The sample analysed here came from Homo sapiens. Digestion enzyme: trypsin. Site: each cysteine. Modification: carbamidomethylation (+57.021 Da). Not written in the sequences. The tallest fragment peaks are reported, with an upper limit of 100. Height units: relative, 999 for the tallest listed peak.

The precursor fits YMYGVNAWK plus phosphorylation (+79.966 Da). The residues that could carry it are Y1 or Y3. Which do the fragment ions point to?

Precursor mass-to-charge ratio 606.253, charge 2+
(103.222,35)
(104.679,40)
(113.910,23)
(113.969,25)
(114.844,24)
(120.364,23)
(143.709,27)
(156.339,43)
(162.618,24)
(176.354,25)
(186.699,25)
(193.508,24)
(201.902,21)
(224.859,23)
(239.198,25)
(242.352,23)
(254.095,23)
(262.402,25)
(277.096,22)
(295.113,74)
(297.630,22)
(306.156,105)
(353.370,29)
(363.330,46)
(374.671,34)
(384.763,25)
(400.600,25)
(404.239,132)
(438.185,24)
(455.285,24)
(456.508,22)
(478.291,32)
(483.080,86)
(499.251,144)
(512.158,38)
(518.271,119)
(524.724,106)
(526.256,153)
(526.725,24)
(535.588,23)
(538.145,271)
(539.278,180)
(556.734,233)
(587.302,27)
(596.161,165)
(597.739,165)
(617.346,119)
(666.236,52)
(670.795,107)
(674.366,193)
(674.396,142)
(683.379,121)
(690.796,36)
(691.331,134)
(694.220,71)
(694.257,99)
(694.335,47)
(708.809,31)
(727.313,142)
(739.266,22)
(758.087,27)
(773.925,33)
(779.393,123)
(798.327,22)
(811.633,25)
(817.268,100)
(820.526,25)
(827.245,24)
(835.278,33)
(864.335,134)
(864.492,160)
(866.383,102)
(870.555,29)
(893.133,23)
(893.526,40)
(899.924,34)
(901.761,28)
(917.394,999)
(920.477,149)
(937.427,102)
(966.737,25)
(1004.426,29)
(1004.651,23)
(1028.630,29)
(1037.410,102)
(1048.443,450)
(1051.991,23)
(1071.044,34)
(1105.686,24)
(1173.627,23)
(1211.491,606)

Take y8++ at 524.724, y7 at 917.394 and y8 at 1048.443: this evidence fits Y3 and not Y1. The position is Y3, as in YMY[+79.9663]GVNAWK.

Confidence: 0.99
Fragment matches:
917.394 y7
1048.443 y8
538.145 b3
674.366 y6
597.739 parent-NH3++
404.239 y3
518.271 y4
617.346 y5
524.724 y8++
295.113 b2